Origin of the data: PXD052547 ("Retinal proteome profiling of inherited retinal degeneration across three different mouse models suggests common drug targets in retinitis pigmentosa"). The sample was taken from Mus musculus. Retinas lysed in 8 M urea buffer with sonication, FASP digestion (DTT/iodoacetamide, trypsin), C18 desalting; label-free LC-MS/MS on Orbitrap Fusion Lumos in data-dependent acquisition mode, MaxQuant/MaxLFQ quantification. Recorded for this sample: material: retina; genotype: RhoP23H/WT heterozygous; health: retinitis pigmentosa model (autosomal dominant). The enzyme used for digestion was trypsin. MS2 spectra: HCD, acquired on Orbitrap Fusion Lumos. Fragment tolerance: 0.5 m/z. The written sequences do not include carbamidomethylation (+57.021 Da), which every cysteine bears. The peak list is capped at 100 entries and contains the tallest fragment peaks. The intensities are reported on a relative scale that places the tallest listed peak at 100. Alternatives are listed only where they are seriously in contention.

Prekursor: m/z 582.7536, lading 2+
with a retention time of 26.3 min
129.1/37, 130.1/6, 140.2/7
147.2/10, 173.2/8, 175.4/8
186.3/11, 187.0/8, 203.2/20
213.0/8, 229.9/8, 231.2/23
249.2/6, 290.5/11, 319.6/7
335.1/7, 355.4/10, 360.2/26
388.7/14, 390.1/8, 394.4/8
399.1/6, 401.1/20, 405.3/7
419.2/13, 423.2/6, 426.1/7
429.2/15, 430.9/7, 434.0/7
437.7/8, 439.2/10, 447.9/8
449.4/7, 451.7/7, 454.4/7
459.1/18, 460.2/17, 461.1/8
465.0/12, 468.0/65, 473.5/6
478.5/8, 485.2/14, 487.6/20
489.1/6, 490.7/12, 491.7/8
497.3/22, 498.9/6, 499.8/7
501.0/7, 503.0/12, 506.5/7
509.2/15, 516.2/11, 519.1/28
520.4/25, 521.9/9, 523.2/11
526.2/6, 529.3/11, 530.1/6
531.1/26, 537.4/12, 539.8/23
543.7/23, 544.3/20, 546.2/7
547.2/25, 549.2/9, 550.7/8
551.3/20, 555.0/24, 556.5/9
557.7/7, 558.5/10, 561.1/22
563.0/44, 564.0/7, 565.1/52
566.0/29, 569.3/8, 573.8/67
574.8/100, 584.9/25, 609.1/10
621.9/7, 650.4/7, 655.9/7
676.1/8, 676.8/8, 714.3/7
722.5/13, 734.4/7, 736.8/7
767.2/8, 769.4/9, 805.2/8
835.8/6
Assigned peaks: y3 +EDR 419.2, y4 +K 547.2, y7++ +EEE 468.0, b2 +TE 231.2, b3 +E 360.2, b4 +E 489.1, a2 203.2, prec-H2O++ 573.8
Ranking: {"TEEEEKEDR": "secure, 99%"}
Modifications: none
Elemental formula: C45H73N13O23
Calculated monoisotopic mass: 1163.4942 Da
Intensity explained: 17%
Backbone bonds with an ion: 5 of 8
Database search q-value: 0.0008
Protein match: ATP-dependent RNA helicase DDX19A (Ddx19a, Q61655)
Location: 47-55
Organism: Mus musculus